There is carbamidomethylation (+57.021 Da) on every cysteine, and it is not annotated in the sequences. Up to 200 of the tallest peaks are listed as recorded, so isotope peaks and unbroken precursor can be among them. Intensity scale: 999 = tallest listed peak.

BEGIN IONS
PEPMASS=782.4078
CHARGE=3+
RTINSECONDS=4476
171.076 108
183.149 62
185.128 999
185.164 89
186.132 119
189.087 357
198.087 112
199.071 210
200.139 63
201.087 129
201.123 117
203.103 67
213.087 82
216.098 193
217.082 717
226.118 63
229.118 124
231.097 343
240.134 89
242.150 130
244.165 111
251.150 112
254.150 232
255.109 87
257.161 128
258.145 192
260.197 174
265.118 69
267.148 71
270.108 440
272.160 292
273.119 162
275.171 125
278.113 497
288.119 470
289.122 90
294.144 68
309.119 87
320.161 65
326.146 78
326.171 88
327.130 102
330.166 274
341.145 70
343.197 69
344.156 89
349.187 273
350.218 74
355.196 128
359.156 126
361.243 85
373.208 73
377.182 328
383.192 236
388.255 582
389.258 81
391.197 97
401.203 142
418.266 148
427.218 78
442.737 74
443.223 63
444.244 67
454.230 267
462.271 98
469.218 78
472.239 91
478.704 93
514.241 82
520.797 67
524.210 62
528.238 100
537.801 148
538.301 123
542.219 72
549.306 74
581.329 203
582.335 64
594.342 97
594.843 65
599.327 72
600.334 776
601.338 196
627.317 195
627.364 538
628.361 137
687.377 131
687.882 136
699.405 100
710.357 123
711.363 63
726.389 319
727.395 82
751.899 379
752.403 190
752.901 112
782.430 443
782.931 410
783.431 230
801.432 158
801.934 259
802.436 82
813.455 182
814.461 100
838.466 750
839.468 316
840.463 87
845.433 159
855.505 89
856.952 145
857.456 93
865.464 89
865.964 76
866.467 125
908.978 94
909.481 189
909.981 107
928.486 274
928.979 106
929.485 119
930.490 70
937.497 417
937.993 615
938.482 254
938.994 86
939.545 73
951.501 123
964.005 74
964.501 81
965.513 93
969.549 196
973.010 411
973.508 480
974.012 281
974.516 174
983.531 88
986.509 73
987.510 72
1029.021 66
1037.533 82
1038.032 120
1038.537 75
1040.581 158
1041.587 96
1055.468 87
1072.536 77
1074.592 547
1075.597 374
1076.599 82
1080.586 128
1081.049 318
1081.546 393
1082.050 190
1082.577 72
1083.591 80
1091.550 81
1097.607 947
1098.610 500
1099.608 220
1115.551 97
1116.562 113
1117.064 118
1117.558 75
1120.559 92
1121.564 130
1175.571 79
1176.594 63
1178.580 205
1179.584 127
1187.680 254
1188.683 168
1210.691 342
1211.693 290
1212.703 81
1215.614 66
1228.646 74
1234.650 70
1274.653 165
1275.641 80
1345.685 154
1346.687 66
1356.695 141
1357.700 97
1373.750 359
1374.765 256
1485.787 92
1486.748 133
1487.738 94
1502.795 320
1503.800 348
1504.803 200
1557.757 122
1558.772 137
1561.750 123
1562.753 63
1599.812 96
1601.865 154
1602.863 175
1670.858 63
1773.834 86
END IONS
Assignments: 185.128: b2 | 186.132: b2 M+1 | 189.087: internal SE-CO | 198.087: internal SQ-H2O | 199.071: internal SE-H2O | 201.087: internal EA | 201.123: internal VE-CO | 213.087: internal PD | 216.098: internal SQ | 217.082: internal SE | 229.118: internal VE | 242.150: internal LQ | 244.165: a3 | 254.150: b3-H2O | 255.109: internal GSQ-H2O | 257.161: y2-H2O | 258.145: y2-NH3 | 270.108: internal ASE-H2O | 272.160: b3 | 273.119: internal GSQ | 275.171: y2 | 288.119: internal ASE | 289.122: internal ASE M+1 | 326.171: internal PDL | 344.156: internal AGSQ | 359.156: internal ASEA | 373.208: a4 | 383.192: b4-H2O | 388.255: y3 | 389.258: y3 M+1 | 401.203: b4 | 444.244: a5 | 454.230: b5-H2O | 472.239: b5 | 520.797: y9 2+ | 549.306: y10 2+ | 600.334: y5 | 601.338: y5 M+1 | 687.377: y12 2+ | 687.882: y12 2+ M+1 | 699.405: y6 | 751.899: y13 2+ | 752.403: y13 2+ M+1 | 752.901: y13 2+ M+2 | 801.432: y14 2+ | 801.934: y14 2+ M+1 | 802.436: y14 2+ M+2 | 855.505: y7 | 856.952: y15-NH3 2+ | 857.456: y15-NH3 2+ M+1 | 865.464: y15 2+ | 865.964: y15 2+ M+1 | 866.467: y15 2+ M+2 | 908.978: y16 2+ | 909.481: y16 2+ M+1 | 909.981: y16 2+ M+2 | 928.486: y17-H2O 2+ | 928.979: y17-H2O 2+ M+1 | 929.485: y17-H2O 2+ M+2 | 937.497: y17 2+ | 937.993: y17 2+ M+1 | 964.005: y18-H2O 2+ | 964.501: y18-H2O 2+ M+1 | 969.549: y8 | 973.010: y18 2+ | 973.508: y18 2+ M+1 | 974.012: y18 2+ M+2 | 974.516: y18 2+ M+3 | 1029.021: y19-NH3 2+ | 1037.533: y19 2+ | 1038.032: y19 2+ M+1 | 1038.537: y19 2+ M+2 | 1040.581: y9 | 1041.587: y9 M+1 | 1072.536: y20-NH3 2+ | 1080.586: y10-NH3 | 1081.049: y20 2+ | 1081.546: y20 2+ M+1 | 1082.050: y20 2+ M+2 | 1091.550: b21-NH3 2+ | 1097.607: y10 | 1098.610: y10 M+1 | 1099.608: y10 M+2 | 1116.562: y21 2+ | 1117.064: y21 2+ M+1 | 1117.558: y21 2+ M+2 | 1210.691: y11 | 1211.693: y11 M+1 | 1212.703: y11 M+2 | 1373.750: y12 | 1502.795: y13 | 1503.800: y13 M+1 | 1504.803: y13 M+2 | 1601.865: y14 | 1602.863: y14 M+1
Call: LASEAGSQVEYLGANRVPDLQK [99%]
Modifications: none; Elemental formula: C101H165N29O35; Error: -0.3 ppm; Matched intensity: 58%; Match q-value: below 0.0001; Measured neutral mass: 2344.202 Da; Order taken from the database: P18-D19, Q21-K22
Further peaks fit a co-eluting peptide: GGYVLHVGTVYGTLK/2 at m/z 782.43, with 260.197: y2 | 278.113: b3 | 361.243: y3 | 377.182: b4 | 418.266: y4 | 581.329: y5 | 726.389: b7 | 838.466: y8 | 983.531: b10 | 1074.592: y10 | 1187.680: y11

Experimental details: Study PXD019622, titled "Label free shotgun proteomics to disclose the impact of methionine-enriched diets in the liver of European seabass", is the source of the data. Organism: Dicentrarchus labrax. Conditions of this sample: material: liver; time: 85 days of feeding. The proteins had been digested by trypsin. Acquisition instrument: Q Exactive.